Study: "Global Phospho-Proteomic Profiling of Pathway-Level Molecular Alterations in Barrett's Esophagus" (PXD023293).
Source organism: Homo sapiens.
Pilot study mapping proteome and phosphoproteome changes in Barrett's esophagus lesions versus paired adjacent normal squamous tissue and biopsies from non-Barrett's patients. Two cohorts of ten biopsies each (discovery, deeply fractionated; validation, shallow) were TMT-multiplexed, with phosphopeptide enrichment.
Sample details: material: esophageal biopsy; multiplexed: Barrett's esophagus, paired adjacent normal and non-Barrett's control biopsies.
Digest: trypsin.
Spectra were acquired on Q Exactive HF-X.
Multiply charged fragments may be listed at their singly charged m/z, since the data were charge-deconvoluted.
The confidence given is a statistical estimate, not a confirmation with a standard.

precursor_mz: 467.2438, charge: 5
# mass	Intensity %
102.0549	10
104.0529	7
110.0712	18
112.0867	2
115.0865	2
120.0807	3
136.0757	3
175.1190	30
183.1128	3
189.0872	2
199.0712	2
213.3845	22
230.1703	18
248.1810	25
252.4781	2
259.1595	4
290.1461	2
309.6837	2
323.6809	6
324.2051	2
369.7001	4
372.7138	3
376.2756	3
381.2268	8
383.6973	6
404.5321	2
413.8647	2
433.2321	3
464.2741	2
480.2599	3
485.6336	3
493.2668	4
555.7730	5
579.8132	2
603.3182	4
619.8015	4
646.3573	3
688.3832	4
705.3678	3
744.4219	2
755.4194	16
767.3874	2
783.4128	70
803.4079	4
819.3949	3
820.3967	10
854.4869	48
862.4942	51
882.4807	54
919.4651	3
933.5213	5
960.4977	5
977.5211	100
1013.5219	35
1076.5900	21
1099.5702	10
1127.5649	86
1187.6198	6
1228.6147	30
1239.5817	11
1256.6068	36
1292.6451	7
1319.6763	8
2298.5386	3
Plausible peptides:
1) [TMT6plex]-MREHVMNEVDTNK[TMT6plex]DR 99%
Elemental formula: C90[13C]8H164N28[15N]2O31S2
Calculated mass: 2331.1829 Da
Precursor mass error: -0.1 ppm
Explained intensity: 85%
Taxon: Homo sapiens
Observed mass: 2331.183 Da
Stretches of unproven order: M1-R2
Fragment ions:
y1: 175.1190
y2: 290.1461
y3++: 324.2051
y4++: 381.2268
y5: 862.4942
y6: 977.5211
y7: 1076.5900
y8++: 603.3182
y9: 1319.6763
b2++: 259.1595
b3: 646.3573
b3++: 323.6809
b4: 783.4128
b5: 882.4807
b6: 1013.5219
b7: 1127.5649
b8: 1256.6068
y4-NH3: 744.4219
y4-NH3++: 372.7138
y6-NH3: 960.4977
y6-H2O++: 480.2599
y8-H2O: 1187.6198
b4-NH3++: 383.6973
b5-NH3++: 433.2321
b7-NH3++: 555.7730
b8-NH3: 1239.5817
b8-H2O++: 619.8015
a4: 755.4194
a5: 854.4869
a7: 1099.5702
a8: 1228.6147
int(DTNK[TMT6plex]): 688.3832
imm. E: 102.0549
imm. M: 104.0529
imm. H: 110.0712
imm. R-NH3: 112.0867
whole tag: 230.1703